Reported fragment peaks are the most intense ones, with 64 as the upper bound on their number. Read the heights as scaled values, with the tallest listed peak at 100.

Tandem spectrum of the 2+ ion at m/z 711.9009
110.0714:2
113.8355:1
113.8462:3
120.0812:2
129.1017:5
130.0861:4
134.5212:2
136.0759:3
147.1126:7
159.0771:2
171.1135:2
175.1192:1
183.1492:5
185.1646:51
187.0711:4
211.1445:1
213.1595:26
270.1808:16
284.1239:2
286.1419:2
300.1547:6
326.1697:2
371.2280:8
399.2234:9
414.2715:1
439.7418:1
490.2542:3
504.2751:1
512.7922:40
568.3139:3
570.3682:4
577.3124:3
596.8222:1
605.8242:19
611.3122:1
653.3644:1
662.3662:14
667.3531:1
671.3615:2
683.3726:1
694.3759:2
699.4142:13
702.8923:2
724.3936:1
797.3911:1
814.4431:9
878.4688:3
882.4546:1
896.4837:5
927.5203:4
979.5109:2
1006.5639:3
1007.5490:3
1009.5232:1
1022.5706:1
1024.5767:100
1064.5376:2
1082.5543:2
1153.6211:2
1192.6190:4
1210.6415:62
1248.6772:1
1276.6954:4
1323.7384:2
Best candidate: VIGEPIDERGPIK 0.99
Formula: C63H107N17O20 | Bond coverage: 10 of 12 | Precursor neutral mass: 1421.787 Da | Peptide ends: one end was not made by the enzyme
Fragment matches:
110.0714:2 n/a
113.8355:1 n/a
113.8462:3 n/a
120.0812:2 n/a
129.1017:5 y(1)-H2O
130.0861:4 y(1)-NH3
134.5212:2 n/a
136.0759:3 n/a
147.1126:7 y(1)
159.0771:2 internal GE-CO
171.1135:2 internal IG
175.1192:1 n/a
183.1492:5 internal PI-CO
185.1646:51 a(2)
187.0711:4 internal GE
211.1445:1 internal PI
213.1595:26 b(2)
270.1808:16 b(3)
284.1239:2 internal GEP
286.1419:2 n/a
300.1547:6 internal IGE
326.1697:2 internal PID
371.2280:8 a(4)
399.2234:9 b(4)
414.2715:1 y(4)
439.7418:1 n/a
490.2542:3 n/a
504.2751:1 y(9)-NH3++
512.7922:40 y(9)++
568.3139:3 y(10)-H2O++
570.3682:4 y(5)
577.3124:3 y(10)++
596.8222:1 y(11)-H2O++
605.8242:19 y(11)++
611.3122:1 internal PIDER
653.3644:1 y(12)-H2O++
662.3662:14 y(12)++
667.3531:1 n/a
671.3615:2 n/a
683.3726:1 n/a
694.3759:2 n/a
699.4142:13 y(6)
702.8923:2 precursor-H2O++
724.3936:1 b(7)
797.3911:1 n/a
814.4431:9 y(7)
878.4688:3 n/a
882.4546:1 n/a
896.4837:5 n/a
927.5203:4 y(8)
979.5109:2 n/a
1006.5639:3 y(9)-H2O
1007.5490:3 y(9)-NH3
1009.5232:1 b(9)
1022.5706:1 n/a
1024.5767:100 y(9)
1064.5376:2 n/a
1082.5543:2 n/a
1153.6211:2 y(10)
1192.6190:4 n/a
1210.6415:62 y(11)
1248.6772:1 n/a
1276.6954:4 b(12)
1323.7384:2 n/a

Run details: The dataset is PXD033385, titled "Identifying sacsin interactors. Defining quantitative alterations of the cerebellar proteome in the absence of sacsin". Species in the dataset: Homo sapiens and Mus musculus. Sample conditions: strain: C57BL/6; material: cerebellum; genotype: wild type; extract: whole tissue lysate (8 M urea); method: Orbitrap Exploris 480. The proteins had been digested by trypsin. Note that fragmentation was by HCD.